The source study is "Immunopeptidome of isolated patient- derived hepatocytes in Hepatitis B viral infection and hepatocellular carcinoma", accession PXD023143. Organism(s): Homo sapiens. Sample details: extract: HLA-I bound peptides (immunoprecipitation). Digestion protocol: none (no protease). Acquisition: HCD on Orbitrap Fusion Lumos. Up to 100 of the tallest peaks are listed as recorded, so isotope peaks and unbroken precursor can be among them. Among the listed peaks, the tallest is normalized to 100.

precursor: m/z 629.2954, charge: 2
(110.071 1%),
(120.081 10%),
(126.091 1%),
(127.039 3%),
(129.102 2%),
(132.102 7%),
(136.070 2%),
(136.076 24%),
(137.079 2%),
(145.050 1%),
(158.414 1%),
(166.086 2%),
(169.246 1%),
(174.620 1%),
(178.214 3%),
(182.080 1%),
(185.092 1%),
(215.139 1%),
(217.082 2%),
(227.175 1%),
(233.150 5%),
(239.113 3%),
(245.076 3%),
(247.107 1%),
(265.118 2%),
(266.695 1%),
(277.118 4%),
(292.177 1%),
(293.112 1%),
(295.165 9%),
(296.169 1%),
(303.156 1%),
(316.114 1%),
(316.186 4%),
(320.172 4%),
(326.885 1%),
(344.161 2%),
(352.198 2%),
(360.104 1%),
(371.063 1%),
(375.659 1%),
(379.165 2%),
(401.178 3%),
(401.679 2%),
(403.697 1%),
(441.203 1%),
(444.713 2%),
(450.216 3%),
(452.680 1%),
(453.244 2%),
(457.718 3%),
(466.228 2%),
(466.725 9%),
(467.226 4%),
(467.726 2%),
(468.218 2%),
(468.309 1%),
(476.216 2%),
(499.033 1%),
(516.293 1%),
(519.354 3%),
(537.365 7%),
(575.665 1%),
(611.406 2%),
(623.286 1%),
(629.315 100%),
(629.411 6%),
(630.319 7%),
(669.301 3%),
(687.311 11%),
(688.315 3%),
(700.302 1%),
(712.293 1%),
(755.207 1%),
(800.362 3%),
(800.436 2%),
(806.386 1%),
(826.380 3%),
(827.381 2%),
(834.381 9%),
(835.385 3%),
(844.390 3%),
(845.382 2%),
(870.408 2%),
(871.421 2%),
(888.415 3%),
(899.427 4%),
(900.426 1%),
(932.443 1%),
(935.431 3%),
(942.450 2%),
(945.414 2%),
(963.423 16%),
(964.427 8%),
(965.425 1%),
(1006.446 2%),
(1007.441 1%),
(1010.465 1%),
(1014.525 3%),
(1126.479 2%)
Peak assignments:
- y1 +L, 132.102
- y2 +Y, 295.165
- b2 +TH, 239.113
- b3 +L, 352.198
- b4 +T, 453.244
- b6 +SM(ox), 687.311
- b6++, 344.161
- b7 +F, 834.381
- b8 +E, 963.423
- b9 +Y, 1126.479
- y5-H2O, 700.302
- b6-H2O, 669.301
- b8-CH4SO, 899.427
- b8-H2O, 945.414
- a7, 806.386
- a8, 935.431
- LT internal, 215.139
- EY-CO internal, 265.118
- FE internal, 277.118
- EY internal, 293.112
- imm(H), 110.071
- imm(F), 120.081
- imm(Y), 136.076
- imm(Y) M+1, 137.079
- y2 M+1, 296.169
- b6 M+1, 688.315
- b7 M+1, 835.385
- b8-CH4SO M+1, 900.426
- b8 M+1, 964.427
- b8 M+2, 965.425
ID: THLTSM(ox)FEYL (prob. 99%)
Modifications: oxidation on M6 | Error: +1.2 ppm | Bonds covered: 7 of 9 | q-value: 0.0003 | Source protein: Cyclin-dependent kinase 9 (CDK9, P50750) | Precursor neutral mass: 1256.576 Da